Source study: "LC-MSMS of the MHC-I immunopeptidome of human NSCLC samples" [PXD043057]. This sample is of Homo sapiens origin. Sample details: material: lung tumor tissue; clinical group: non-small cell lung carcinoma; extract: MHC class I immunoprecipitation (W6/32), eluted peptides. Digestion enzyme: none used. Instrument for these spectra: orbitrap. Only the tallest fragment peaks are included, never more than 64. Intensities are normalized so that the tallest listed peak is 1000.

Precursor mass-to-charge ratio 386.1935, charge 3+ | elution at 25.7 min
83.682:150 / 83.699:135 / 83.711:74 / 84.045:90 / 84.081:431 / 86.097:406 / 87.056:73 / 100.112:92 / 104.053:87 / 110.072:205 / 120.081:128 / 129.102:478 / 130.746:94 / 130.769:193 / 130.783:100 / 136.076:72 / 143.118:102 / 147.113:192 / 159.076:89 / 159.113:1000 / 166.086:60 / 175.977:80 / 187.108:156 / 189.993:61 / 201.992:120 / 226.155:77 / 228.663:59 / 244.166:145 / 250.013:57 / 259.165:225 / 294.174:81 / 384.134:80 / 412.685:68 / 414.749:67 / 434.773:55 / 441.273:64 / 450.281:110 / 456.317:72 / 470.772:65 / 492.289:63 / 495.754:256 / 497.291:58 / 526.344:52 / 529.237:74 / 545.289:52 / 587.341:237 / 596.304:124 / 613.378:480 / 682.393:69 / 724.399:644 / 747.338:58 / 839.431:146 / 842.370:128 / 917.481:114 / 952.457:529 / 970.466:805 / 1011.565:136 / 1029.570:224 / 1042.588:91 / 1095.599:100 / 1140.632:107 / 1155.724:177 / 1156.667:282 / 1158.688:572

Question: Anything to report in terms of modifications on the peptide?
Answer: No modifications to list.

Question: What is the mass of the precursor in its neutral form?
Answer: The value is 1155.559 Da, the product of (m/z − 1.00728) and 3.

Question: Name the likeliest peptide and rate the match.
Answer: SVMDHHFRK
Chance of being right: 99%

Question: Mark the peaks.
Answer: y1+ 147.113 | y3+ 450.281 | y4+ 587.341 | y4++ 294.174 | y5+ 724.399 | y6+ 839.431 | y7+ 970.466 | b2+ 187.108 | y1-H2O+ 129.102 | y7-H2O+ 952.457 | a2+ 159.113 | int(MDH) 384.134 | imm(K-NH3) 84.081 | imm(M) 104.053 | imm(H) 110.072 | imm(F) 120.081

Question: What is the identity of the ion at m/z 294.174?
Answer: The m/z 294.174 peak is y4++, meaning the last 4 residues (HFRK), charge 2+.

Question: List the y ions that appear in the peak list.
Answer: y1, y3, y4, y5, y6 and y7.

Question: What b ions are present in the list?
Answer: b2.